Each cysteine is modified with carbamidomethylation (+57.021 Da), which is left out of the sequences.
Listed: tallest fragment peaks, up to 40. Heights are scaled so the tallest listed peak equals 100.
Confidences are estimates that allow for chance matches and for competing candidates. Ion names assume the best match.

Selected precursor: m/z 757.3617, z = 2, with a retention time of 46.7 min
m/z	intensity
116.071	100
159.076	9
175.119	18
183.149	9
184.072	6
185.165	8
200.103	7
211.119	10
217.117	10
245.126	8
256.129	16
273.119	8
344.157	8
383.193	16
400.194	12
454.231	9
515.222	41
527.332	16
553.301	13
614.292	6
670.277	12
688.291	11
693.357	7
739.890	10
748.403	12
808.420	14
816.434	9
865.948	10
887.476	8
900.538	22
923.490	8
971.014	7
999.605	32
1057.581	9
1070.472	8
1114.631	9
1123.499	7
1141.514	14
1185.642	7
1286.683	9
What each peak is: {"y1 +P": 116.071, "y2 +T": 217.117, "b4": 273.119, "b5 +A": 344.157, "b8 +DQT": 688.291, "b12": 1070.472, "b13 +A": 1141.514, "y3-18": 256.129, "y9-18": 808.420, "b3-18": 184.072, "b8-18": 670.277, "b13-18": 1123.499, "a4": 245.126, "internal GAA": 200.103, "internal PLGD": 383.193, "internal PLGDA": 454.231, "internal PLGDAV": 553.301}
Candidate peptides:
#1 GSGAADQTPLGDAVGTP - very likely
Precursor mass error: +2.1 ppm; Intensity explained: 48%; Backbone bonds with an ion: 7 of 16; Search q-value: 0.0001; Species: Frankia alni; Measured neutral mass: 1512.709 Da; Stretches of unproven order: G1-A4, D6-T8, P9-D12, V14-G15

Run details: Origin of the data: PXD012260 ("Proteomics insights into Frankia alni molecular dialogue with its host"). The sample derives from Frankia alni ACN14a. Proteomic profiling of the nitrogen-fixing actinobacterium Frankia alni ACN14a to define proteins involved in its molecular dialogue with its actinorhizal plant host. Sample conditions: strain: ACN14a. Proteolysis: trypsin. The instrument used was Q Exactive.